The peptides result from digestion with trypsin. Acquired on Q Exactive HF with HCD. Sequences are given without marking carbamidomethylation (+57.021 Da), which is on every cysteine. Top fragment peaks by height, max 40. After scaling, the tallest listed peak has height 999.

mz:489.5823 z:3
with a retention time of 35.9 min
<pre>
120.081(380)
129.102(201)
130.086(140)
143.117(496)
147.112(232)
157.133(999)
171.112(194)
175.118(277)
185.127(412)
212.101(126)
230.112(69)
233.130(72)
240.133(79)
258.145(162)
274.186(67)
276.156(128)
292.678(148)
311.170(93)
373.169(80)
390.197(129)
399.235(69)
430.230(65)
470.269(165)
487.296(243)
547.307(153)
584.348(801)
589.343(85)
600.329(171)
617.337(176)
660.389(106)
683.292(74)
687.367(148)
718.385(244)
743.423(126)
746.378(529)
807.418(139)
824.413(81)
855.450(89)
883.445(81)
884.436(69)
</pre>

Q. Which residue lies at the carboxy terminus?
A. Lysine, i.e. K.

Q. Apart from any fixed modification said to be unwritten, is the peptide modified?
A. None to report.

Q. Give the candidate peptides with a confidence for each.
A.
1. ALALNCHSPINEK - 99%

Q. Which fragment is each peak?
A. y1-H2O 129.10, y1-NH3 130.09, y1 147.11, a2 157.13, b2 185.13, y2-H2O 258.15, y2 276.16, y3-NH3 373.17, y3 390.20, y5 600.33, y6 687.37, y7 824.41
Probable co-eluting peptide: RLEAFEHPNVVR, charge 3, m/z 489.60; its peaks: y1 175.12, y2 274.19, b3 399.24, b4 470.27, y4 487.30, y5 584.35, b5 617.34, b6 746.38